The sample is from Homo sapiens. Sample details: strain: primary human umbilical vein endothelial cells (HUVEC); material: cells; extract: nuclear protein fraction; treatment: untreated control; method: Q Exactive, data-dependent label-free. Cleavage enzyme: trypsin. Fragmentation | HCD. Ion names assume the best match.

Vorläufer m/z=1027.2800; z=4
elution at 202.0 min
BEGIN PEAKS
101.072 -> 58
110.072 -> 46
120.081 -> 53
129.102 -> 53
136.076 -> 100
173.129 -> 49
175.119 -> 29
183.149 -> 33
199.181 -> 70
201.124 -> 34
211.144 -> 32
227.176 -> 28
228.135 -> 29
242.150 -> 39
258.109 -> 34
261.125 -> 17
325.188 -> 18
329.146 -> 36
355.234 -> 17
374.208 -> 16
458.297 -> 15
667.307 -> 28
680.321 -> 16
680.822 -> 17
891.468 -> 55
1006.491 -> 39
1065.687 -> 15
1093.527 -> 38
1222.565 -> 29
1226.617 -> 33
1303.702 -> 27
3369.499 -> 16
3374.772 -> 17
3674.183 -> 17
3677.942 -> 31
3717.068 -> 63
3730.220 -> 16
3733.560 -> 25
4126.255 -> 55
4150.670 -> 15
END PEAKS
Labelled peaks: 175.119 is y1 +R; 891.468 is y8; 1006.491 is y9 +D; 1093.527 is y10 +S; 1222.565 is y11 +E; 680.321 is y12++ +H; 1226.617 is y23++; 227.176 is b2 +IL; 355.234 is b3 +Q; 199.181 is a2; 228.135 is int. GGL; 329.146 is int. QEA; 101.072 is imm. Q; 110.072 is imm. H; 120.081 is imm. F; 680.822 is y12++ iso1
Plausible peptides:
- ILQEAQNLMALTNVDTPLKGGLN(+0.98)TPLHESDFSGVTPQR | very weak
- ILQEAQNLMALTNVDTPLKGGLNTPLHESDFSGVTPQR selected as M+1 | very weak
- ILQEAQN(+0.98)LMALTNVDTPLKGGLNTPLHESDFSGVTPQR | very weak
- ILQEAQNLMALTN(+0.98)VDTPLKGGLNTPLHESDFSGVTPQR | very weak
Measured neutral mass: 4105.091 Da